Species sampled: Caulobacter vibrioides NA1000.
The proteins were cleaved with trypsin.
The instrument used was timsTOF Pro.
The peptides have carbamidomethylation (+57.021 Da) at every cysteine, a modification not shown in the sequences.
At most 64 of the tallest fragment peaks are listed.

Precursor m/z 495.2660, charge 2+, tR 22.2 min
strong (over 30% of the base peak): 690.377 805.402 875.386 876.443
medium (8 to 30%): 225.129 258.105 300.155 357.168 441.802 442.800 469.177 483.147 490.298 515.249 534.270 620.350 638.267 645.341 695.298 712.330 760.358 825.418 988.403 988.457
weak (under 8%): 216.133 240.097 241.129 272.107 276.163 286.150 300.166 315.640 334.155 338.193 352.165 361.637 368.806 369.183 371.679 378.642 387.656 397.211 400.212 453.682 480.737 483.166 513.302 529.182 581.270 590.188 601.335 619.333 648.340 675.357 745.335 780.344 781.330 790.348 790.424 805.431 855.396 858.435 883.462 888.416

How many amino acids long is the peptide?
9 amino acid residues.

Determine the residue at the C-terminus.
R = arginine.

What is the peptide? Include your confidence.
IADAETLTR
Confidence in the match: 99%
Close rivals: none

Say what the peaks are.
805.40 = y7; 876.44 = y8; 690.38 = y6; 490.30 = y4; 300.16 = b3; 858.44 = y8-H2O; 276.16 = y2; 601.34 = y5-H2O; 619.33 = y5

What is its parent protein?
N-formylglutamate deformylase (CCNA_00780, A0A0H3C4L3), residues 289 to 297.

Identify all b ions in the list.
b3.